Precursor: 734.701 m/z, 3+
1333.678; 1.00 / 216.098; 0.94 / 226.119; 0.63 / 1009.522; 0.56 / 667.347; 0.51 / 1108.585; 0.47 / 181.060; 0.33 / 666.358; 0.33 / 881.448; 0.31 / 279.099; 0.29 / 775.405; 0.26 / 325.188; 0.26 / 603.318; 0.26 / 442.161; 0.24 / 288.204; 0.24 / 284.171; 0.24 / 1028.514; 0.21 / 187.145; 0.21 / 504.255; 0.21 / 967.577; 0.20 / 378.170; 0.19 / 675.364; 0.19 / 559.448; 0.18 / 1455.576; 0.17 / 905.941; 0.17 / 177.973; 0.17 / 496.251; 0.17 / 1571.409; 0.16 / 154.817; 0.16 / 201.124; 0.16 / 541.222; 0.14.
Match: SQYDYVLPQVSFTAVGYHK (99%)
Chemical formula: C103H148N24O30
Theoretical neutral mass: 2201.0793 Da
Species: Mus musculus
Precursor neutral mass: 2201.081 Da
Annotated peaks:
1333.678; 1.00 y12 / 216.098; 0.94 b2 / 226.119; 0.63 internal PQ / 1009.522; 0.56 y9 / 667.347; 0.51 y12++ / 1108.585; 0.47 y10 / 181.060; 0.33 unknown / 666.358; 0.33 unknown / 881.448; 0.31 unknown / 279.099; 0.29 internal YD / 775.405; 0.26 y7 / 325.188; 0.26 internal PQV / 603.318; 0.26 y5 / 442.161; 0.24 internal YDY / 288.204; 0.24 unknown / 284.171; 0.24 y2 / 1028.514; 0.21 b18++ / 187.145; 0.21 unknown / 504.255; 0.21 y4 / 967.577; 0.20 unknown / 378.170; 0.19 unknown / 675.364; 0.19 unknown / 559.448; 0.18 unknown / 1455.576; 0.17 unknown / 905.941; 0.17 unknown / 177.973; 0.17 unknown / 496.251; 0.17 y9-H2O++ / 1571.409; 0.16 unknown / 154.817; 0.16 unknown / 201.124; 0.16 unknown / 541.222; 0.14 unknown.

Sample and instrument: The sample was prepared from Mus musculus. The enzyme used for digestion was trypsin. Measured on Orbitrap Exploris 480 (HCD).